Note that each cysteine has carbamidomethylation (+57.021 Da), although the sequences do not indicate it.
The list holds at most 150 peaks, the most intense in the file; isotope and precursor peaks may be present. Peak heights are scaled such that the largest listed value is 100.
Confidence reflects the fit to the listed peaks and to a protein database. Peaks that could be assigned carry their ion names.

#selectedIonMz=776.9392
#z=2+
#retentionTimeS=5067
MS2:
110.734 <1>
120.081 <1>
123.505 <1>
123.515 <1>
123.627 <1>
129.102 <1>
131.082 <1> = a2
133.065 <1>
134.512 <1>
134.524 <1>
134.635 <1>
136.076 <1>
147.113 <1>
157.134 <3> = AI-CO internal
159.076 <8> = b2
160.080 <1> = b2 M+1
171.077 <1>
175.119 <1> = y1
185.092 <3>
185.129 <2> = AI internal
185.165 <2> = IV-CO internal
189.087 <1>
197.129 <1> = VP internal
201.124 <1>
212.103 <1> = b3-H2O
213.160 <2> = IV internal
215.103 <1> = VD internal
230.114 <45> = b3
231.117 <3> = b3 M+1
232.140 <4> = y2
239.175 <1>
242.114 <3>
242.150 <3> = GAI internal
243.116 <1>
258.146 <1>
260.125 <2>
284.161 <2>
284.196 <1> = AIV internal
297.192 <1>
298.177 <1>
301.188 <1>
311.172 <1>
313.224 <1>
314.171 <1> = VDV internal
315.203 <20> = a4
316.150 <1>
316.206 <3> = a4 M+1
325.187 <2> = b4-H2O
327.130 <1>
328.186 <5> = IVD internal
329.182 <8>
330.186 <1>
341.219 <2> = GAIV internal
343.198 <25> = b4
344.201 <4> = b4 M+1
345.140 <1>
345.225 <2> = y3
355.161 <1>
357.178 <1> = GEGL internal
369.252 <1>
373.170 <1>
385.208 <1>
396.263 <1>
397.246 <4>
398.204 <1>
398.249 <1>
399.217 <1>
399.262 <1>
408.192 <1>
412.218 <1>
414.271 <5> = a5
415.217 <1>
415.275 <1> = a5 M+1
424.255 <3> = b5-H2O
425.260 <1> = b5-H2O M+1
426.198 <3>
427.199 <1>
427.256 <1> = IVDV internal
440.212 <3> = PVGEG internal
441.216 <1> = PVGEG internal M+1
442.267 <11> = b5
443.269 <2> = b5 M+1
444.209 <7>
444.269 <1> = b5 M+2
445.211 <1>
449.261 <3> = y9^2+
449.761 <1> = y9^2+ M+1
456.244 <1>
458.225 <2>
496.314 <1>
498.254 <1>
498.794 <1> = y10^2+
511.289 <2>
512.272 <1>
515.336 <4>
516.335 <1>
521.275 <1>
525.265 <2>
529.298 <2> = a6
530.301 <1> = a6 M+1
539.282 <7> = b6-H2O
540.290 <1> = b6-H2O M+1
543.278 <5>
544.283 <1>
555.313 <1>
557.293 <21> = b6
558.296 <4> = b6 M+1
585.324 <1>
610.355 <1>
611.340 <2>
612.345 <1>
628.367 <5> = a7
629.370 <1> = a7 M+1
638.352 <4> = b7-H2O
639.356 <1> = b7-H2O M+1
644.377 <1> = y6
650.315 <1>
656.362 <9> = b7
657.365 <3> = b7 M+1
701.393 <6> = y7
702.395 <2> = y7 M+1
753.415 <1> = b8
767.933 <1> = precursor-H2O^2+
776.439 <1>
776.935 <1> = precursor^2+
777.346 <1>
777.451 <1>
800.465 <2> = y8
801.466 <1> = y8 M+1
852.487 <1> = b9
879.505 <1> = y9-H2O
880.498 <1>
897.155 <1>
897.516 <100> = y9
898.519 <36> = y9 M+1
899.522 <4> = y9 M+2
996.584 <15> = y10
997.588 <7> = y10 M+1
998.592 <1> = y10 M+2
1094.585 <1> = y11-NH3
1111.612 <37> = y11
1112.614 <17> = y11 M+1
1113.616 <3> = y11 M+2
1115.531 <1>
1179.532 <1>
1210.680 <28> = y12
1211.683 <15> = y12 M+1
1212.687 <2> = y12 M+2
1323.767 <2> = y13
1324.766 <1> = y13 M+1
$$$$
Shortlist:
  TGAIVDVPVGEGLLGR (almost certain)
Formula: C68H117N19O22 | Precursor error: +1.2 ppm | Intensity explained: 84% | Bond coverage: 12 of 15 | Precursor neutral mass: 1551.864 Da | Order not shown by the fragments: T1-G2, E11-L13

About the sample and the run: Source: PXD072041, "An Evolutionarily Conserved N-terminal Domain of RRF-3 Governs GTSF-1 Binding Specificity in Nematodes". The study covers Caenorhabditis briggsae and Pristionchus pacificus. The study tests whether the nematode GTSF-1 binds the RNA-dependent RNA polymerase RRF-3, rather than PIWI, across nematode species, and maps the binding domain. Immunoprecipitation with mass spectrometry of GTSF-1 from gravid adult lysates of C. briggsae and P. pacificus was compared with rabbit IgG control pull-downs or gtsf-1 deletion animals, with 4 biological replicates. The sample: material: whole animals (gravid adults); genotype: wild type; treatment: IgG control (rabbit IgG); time: adult; extract: immunoprecipitation. Digest: trypsin. Instrument: Q Exactive Plus; fragmentation: HCD.